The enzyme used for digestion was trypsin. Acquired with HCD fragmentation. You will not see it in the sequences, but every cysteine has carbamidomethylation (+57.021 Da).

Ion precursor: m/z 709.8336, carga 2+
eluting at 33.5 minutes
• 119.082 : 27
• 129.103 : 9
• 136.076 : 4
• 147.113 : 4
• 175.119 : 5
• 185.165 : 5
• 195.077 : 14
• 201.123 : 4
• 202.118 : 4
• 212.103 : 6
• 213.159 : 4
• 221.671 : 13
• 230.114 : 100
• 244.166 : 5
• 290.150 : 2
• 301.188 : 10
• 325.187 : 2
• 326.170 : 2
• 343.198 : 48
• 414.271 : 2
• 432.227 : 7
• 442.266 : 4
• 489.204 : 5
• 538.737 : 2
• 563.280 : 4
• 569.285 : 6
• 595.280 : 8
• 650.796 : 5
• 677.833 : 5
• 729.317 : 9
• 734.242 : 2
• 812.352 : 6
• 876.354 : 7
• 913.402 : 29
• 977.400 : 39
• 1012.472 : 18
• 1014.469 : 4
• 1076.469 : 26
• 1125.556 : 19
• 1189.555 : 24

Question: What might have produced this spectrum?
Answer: TQLVTM(ox)CHMGPK [99%]

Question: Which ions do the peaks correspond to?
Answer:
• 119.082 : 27 ?
• 129.103 : 9 y1-18
• 136.076 : 4 ?
• 147.113 : 4 y1
• 175.119 : 5 ?
• 185.165 : 5 int LV-28
• 195.077 : 14 ?
• 201.123 : 4 int VT
• 202.118 : 4 a2
• 212.103 : 6 b2-18
• 213.159 : 4 int LV
• 221.671 : 13 ?
• 230.114 : 100 b2
• 244.166 : 5 y2
• 290.150 : 2 ?
• 301.188 : 10 y3
• 325.187 : 2 b3-18
• 326.170 : 2 b3-17
• 343.198 : 48 b3
• 414.271 : 2 a4
• 432.227 : 7 y4
• 442.266 : 4 b4
• 489.204 : 5 y8(2+)
• 538.737 : 2 y9(2+)
• 563.280 : 4 y10-64(2+)
• 569.285 : 6 y5
• 595.280 : 8 y10(2+)
• 650.796 : 5 y11-17(2+)
• 677.833 : 5 prec-64(2+)
• 729.317 : 9 y6
• 734.242 : 2 ?
• 812.352 : 6 y7-64
• 876.354 : 7 y7
• 913.402 : 29 y8-64
• 977.400 : 39 y8
• 1012.472 : 18 y9-64
• 1014.469 : 4 ?
• 1076.469 : 26 y9
• 1125.556 : 19 y10-64
• 1189.555 : 24 y10